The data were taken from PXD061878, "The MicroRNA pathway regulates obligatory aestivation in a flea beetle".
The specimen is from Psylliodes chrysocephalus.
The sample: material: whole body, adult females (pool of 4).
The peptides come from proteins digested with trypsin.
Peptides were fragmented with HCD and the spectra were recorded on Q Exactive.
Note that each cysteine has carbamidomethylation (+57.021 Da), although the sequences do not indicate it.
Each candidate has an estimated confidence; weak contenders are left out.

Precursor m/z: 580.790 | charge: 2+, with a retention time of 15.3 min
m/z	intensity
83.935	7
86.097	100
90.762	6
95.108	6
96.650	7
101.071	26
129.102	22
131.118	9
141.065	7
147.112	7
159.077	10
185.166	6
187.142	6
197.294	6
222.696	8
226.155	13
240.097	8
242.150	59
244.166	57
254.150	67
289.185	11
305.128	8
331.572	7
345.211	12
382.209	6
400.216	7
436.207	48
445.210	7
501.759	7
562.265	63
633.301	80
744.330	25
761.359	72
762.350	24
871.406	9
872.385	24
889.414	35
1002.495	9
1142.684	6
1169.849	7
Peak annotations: 147.112 y1; 244.166 y2; 345.211 y3; 562.265 y5; 633.301 y6; 761.359 y7; 889.414 y8; 445.210 y8^2; 1002.495 y9; 501.759 y9^2; 159.077 b2; 400.216 b4; 129.102 y1-H2O; 226.155 y2-H2O; 744.330 y7-NH3; 871.406 y8-H2O; 872.385 y8-NH3; 436.207 y8-H2O^2; 141.065 b2-H2O; 254.150 b3-H2O; 382.209 b4-H2O; 242.150 int. LQ; 86.097 imm(L/I); 101.071 imm(Q)
Ranking:
1. GTLQQAGCTPK, 99%
Modified residues: only the fixed ones | Formula: C47H81N15O17S | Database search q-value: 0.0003 | Taxon: Psylliodes chrysocephalus | Residues the ladder does not order: G1-T2, G7-C8